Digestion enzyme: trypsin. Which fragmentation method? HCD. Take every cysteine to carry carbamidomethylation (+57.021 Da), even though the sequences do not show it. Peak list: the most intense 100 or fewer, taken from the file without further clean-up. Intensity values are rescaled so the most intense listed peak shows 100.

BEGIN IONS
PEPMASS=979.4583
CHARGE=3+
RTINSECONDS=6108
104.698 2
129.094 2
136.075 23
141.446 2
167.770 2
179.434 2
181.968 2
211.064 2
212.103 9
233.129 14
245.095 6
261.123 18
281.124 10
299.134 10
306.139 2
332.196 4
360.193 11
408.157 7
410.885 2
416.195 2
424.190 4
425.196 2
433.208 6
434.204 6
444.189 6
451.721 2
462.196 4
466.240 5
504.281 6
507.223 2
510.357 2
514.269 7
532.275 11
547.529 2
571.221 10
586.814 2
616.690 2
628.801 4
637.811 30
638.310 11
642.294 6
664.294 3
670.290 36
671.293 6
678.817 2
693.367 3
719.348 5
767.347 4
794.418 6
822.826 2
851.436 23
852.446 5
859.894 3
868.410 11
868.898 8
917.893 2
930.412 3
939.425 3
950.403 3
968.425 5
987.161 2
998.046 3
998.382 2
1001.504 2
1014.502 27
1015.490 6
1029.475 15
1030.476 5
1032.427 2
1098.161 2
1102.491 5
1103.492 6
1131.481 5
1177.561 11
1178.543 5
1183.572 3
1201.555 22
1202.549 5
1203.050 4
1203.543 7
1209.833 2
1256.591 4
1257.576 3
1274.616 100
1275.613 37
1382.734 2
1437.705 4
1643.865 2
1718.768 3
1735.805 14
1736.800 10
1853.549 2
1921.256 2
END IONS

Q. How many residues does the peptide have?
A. Peptide length = 24 residues.

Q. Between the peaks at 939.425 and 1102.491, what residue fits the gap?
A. Peak-to-peak difference 163.066; matches tyrosine (Y), residue mass 163.063.

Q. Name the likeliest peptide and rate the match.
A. TAPYVPM(+15.99)YYVPNSYPYYGTNLYQR, probability 0.99

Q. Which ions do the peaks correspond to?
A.
  136.08 imm(Y)
  212.10 int PN
  233.13 int PY-28
  245.10 int PM(+15.99)
  261.12 int PY
  281.12 int PNS-18
  299.13 int PNS
  360.19 int PYV
  408.16 int PM(+15.99)Y
  424.19 int YPY
  425.20 int YPY isotope
  433.21 b4
  462.20 int PNSY
  466.24 y3
  504.28 a5
  507.22 int YVPM(+15.99)
  514.27 b5-18
  532.28 b5
  571.22 int PM(+15.99)YY
  628.80 y10-18^2+
  637.81 y10^2+
  638.31 y10^2+ isotope
  670.29 int PM(+15.99)YYV
  671.29 int PM(+15.99)YYV isotope
  693.37 y5
  719.35 y11^2+
  767.35 int PYVPM(+15.99)Y
  794.42 y6
  851.44 y7
  852.45 y7 isotope
  859.89 y14-17^2+
  868.41 y14^2+
  939.43 b8
  1014.50 y8
  1102.49 b9
  1103.49 b9 isotope
  1177.56 y9
  1201.56 b10
  1202.55 b10 isotope
  1203.54 b10 2nd isotope
  1256.59 y10-18
  1257.58 y10-17
  1274.62 y10
  1275.61 y10 isotope
  1718.77 y14-17
  1735.81 y14
  1736.80 y14 isotope

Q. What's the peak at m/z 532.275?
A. m/z 532.275, ion b5, the first 5 residues (TAPYV), charge 1+.

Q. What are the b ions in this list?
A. b4, b5, b8, b9 and b10.